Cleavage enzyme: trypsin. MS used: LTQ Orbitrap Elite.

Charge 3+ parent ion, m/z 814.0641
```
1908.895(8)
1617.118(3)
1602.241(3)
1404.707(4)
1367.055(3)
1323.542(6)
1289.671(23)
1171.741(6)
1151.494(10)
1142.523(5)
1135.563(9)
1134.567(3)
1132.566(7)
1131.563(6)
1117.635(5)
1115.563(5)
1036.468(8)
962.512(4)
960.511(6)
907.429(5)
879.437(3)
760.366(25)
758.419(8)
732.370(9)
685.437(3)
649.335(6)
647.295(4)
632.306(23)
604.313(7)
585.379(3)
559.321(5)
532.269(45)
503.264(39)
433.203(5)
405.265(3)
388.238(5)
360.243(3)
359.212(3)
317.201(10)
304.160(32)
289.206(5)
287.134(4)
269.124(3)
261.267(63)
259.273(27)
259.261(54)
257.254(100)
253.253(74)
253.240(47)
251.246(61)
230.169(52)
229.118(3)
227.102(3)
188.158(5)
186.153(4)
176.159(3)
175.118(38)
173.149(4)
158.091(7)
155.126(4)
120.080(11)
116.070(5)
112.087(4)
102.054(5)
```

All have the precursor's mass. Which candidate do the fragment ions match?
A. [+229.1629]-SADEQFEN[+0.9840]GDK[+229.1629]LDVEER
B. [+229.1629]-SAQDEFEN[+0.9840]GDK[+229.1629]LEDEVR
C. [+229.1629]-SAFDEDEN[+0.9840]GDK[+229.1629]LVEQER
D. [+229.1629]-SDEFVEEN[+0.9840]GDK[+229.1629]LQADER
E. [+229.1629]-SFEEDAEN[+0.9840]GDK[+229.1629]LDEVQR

Answer: A ([+229.1629]-SADEQFEN[+0.9840]GDK[+229.1629]LDVEER). Matched b and y ions by option: 19 for A, 13 for B, 4 for C, 3 for D and 2 for E.

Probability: 0.99
Marked peaks: whole tag at 230.169 | y4 at 532.269 | b3 at 503.264 | y1 at 175.118 | y2 at 304.160 | b5 at 760.366 | y9 at 1289.671 | b4 at 632.306 | imm. F at 120.080 | b1 at 317.201 | b8 at 1151.494 | a5 at 732.370 | b7 at 1036.468 | b13 at 1908.895 | y1-NH3 at 158.091 | a4 at 604.313 | b10 at 1323.542 | imm. E at 102.054 | a1 at 289.206 | b6 at 907.429 | y3 at 433.203 | b2 at 388.238 | y7²⁺ at 559.321 | y7 at 1117.635 | y2-NH3 at 287.134 | y5 at 647.295 | imm. R-NH3 at 112.087 | y10 at 1404.707 | a6 at 879.437 | a2 at 360.243 | internal-K[+229.1629]LDV at 685.437